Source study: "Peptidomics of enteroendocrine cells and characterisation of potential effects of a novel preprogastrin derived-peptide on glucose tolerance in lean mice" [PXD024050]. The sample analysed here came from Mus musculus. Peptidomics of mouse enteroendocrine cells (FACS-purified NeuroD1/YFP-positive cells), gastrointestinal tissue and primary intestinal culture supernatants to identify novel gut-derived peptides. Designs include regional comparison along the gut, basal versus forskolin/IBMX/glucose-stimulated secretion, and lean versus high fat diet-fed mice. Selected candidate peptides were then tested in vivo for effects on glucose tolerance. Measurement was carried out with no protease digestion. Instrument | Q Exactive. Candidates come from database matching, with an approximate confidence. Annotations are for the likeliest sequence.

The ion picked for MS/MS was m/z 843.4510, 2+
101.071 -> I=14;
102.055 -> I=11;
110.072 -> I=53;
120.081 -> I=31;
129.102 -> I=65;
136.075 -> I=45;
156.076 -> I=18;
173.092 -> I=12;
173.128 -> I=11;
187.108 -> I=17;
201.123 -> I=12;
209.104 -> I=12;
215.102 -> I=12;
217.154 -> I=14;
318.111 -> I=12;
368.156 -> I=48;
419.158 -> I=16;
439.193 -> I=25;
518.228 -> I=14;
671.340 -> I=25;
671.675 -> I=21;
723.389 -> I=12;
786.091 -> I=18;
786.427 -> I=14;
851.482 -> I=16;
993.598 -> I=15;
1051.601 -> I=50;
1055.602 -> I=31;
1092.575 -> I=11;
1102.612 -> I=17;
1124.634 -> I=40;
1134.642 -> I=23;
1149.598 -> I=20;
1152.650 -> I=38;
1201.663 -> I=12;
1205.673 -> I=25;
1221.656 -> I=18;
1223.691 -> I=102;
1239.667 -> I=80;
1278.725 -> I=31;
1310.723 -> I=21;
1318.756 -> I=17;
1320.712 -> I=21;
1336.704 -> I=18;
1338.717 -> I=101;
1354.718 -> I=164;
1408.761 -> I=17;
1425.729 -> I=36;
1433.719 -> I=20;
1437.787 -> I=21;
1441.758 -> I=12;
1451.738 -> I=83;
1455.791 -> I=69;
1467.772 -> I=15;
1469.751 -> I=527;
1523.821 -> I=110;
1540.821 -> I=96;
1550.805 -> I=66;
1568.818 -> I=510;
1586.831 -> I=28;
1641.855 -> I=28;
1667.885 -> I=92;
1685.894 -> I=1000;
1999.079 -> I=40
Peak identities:
y2 +VV: 217.15
y12: 1318.76
b3 +TEH: 368.16
b4 +A: 439.19
b6 +KR: 723.39
b7 +K: 851.48
b9 +TV: 1051.60
b10 +T: 1152.65
b11 +A: 1223.69
b12 +M: 1354.72
b13 +D: 1469.75
b14 +V: 1568.82
y13-H2O: 1437.79
b10-H2O: 1134.64
b11-H2O: 1205.67
b12-H2O: 1336.70
b13-H2O: 1451.74
b14-H2O: 1550.81
a13: 1441.76
a14: 1540.82
precursor: 1685.89
internal-TA: 173.09
internal-TV-CO: 173.13
internal-DV-CO: 187.11
internal-TV: 201.12
internal-HA: 209.10
internal-DV: 215.10
internal-AMD: 318.11
internal-TAMD: 419.16
E immonium: 102.06
H immonium: 110.07
Ranked matches:
1. TEHAKRKTVTAMDVV (almost certain, 99%)
Modified residues: none | Elemental formula: C71H124N22O23S | Precursor error: -3.3 ppm | Matched intensity: 73% | Observed mass: 1684.887 Da